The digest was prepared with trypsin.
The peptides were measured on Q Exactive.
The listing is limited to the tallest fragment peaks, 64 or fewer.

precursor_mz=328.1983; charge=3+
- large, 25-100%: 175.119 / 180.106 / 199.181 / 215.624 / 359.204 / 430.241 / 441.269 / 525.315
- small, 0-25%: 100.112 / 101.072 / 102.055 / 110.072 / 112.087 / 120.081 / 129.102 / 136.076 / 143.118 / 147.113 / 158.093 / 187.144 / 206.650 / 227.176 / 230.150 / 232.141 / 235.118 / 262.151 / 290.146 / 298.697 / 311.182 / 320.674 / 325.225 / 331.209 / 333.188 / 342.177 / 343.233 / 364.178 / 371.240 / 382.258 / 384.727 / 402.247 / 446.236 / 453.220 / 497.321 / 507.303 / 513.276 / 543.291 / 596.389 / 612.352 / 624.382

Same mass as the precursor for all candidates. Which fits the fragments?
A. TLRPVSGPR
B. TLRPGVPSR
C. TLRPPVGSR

TLRPGVPSR, listed as B.

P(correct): 99%
Fragment assignments:
m/z 359.204: y3
m/z 525.315: b5
m/z 180.106: y3(2+)
m/z 175.119: y1
m/z 441.269: y8(2+)
m/z 262.151: y2
m/z 187.144: a2
m/z 384.727: y7(2+)
m/z 596.389: a6
m/z 371.240: b3
m/z 497.321: a5
m/z 112.087: R-17 immonium
m/z 158.093: y1-17
m/z 342.177: y3-17
m/z 507.303: b5-18
m/z 624.382: b6
m/z 311.182: int RPG
m/z 612.352: y6